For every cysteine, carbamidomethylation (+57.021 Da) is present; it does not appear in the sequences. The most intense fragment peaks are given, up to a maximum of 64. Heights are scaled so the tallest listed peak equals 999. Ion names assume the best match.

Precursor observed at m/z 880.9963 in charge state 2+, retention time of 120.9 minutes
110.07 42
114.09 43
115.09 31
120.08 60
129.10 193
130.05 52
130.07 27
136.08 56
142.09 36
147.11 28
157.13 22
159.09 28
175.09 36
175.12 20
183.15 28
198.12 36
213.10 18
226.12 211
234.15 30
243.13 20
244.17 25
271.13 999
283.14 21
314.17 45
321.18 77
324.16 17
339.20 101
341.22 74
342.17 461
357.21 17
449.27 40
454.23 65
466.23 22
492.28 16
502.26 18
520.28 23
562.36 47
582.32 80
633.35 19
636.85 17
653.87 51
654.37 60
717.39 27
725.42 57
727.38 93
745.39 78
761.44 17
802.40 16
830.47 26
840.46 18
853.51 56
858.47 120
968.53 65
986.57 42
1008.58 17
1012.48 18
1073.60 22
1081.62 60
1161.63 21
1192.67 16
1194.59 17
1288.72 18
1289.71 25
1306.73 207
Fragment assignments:
m/z 147.11: y1
m/z 234.15: y2
m/z 321.18: y3
m/z 449.27: y4
m/z 562.36: y5
m/z 725.42: y6
m/z 853.51: y7
m/z 968.53: y8
m/z 1081.62: y9
m/z 1306.73: y11
m/z 653.87: y11++
m/z 142.09: b1
m/z 271.13: b2
m/z 342.17: b3
m/z 129.10: y1-H2O
m/z 1192.67: y10-NH3
m/z 1288.72: y11-H2O
m/z 1289.71: y11-NH3
m/z 324.16: b3-H2O
m/z 114.09: a1
m/z 243.13: a2
m/z 314.17: a3
m/z 198.12: int PQ-CO
m/z 226.12: int PQ
m/z 339.20: int IPQ
m/z 357.21: int IDK
m/z 454.23: int PQID
m/z 520.28: int IDKY
m/z 582.32: int PQIDK
m/z 745.39: int PQIDKY
m/z 136.08: immonium Y
m/z 654.37: y11++ isotope
Best candidate: (+27.99)-IEAIPQIDKYLKSSK
Estimated probability: 0.90
Other contenders: none in contention
Intensity explained: 76%
Bond coverage: 13 of 14
Species: Schistosoma japonicum
Neutral mass: 1759.978 Da

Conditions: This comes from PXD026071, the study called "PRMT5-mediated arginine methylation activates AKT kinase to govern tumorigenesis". Species: Homo sapiens. Sample details: strain: HEK293T; material: cells; genotype: HA-AKT1 overexpression; time: 48 h post transfection; extract: HA immunoprecipitation, AKT1 gel band. Proteolysis was carried out with trypsin. Run on Orbitrap Fusion Lumos, fragmented with HCD.